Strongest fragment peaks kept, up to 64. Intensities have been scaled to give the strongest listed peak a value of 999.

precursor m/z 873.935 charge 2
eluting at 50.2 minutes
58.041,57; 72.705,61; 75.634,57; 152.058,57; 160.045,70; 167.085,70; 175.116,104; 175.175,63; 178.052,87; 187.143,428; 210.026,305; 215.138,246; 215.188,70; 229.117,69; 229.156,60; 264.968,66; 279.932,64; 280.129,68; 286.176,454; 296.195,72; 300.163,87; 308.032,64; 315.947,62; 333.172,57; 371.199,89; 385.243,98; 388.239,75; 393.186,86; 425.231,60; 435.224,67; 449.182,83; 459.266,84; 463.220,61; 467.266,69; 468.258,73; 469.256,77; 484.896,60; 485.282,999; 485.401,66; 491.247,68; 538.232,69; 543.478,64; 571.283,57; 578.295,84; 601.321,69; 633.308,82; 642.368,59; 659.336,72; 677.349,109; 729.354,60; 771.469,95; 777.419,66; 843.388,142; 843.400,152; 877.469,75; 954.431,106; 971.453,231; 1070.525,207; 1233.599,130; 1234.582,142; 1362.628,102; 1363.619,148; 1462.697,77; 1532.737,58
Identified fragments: 175.12 is y1+ +R, 485.28 is y4+ +PNV, 729.35 is y6+ +ED, 843.40 is y7+ +N, 971.45 is y8+ +Q, 1070.53 is y9+ +V, 1233.60 is y10+ +Y, 1362.63 is y11+ +E, 1532.74 is y13+ +AV, 215.14 is b2+ +TL, 286.18 is b3+ +A, 385.24 is b4+ +V, 677.35 is b6+ +EY, 371.20 is y3-NH3+, 468.26 is y4-NH3+, 954.43 is y8-NH3+, 659.34 is b6-H2O+, 187.14 is a2+, 229.12 is int VE, 463.22 is int AVEY, 491.25 is int VEYV
Proposed sequence: TLAVEYVQNEDPNVR
Reliability: 99%
Explained intensity: 53%; Bonds covered: 10 of 14; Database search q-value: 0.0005

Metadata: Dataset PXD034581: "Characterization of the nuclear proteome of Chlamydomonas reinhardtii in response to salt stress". Biological source: Chlamydomonas reinhardtii. Cleavage enzyme: trypsin. Tandem mass spectra were obtained on maXis.